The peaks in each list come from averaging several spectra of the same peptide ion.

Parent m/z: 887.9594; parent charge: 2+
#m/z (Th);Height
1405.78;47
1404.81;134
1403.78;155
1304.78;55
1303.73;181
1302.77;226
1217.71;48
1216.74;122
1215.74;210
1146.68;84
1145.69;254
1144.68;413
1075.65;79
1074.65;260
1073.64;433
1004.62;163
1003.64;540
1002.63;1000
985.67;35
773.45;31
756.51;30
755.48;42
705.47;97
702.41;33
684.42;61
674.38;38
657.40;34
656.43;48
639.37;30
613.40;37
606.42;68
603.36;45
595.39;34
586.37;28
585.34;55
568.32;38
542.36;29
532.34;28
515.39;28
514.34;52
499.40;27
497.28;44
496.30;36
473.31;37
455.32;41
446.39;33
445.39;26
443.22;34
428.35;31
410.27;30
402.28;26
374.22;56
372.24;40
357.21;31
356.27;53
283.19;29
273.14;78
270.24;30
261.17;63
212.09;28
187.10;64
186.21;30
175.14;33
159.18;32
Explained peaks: 175.14 -> y1 | 446.39 -> y4 | 606.42 -> y5 | 705.47 -> y6 | 1002.63 -> y9 | 1073.64 -> y10 | 1144.68 -> y11 | 1215.74 -> y12 | 1302.77 -> y13 | 1403.78 -> y14 | 187.10 -> b2 | 372.24 -> b4 | 473.31 -> b5 | 702.41 -> b8 | 773.45 -> b9 | 270.24 -> y2-H2O | 428.35 -> y4-H2O | 985.67 -> y9-NH3 | 455.32 -> b5-H2O | 542.36 -> b6-H2O | 613.40 -> b7-H2O | 684.42 -> b8-H2O | 755.48 -> b9-H2O | 159.18 -> a2 | 445.39 -> a5 | 532.34 -> a6 | 603.36 -> a7 | 674.38 -> a8 | 1003.64 -> y9 13C | 1074.65 -> y10 13C | 1145.69 -> y11 13C | 1216.74 -> y12 13C | 1303.73 -> y13 13C | 1404.81 -> y14 13C
Top candidate: VSGQTSAAAPTVVC(+57.02)SALR
Estimated probability: 99%
Molecular formula: C73H127N23O26S; Calculated mass: 1773.9043 Da; Order not shown by the fragments: V1-S2, G3-Q4, P10-V12, S15-L17

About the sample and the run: The sample derives from Zea mays. Fragmentation was carried out by HCD. Fragment masses are of low resolution, good to about 0.5 m/z.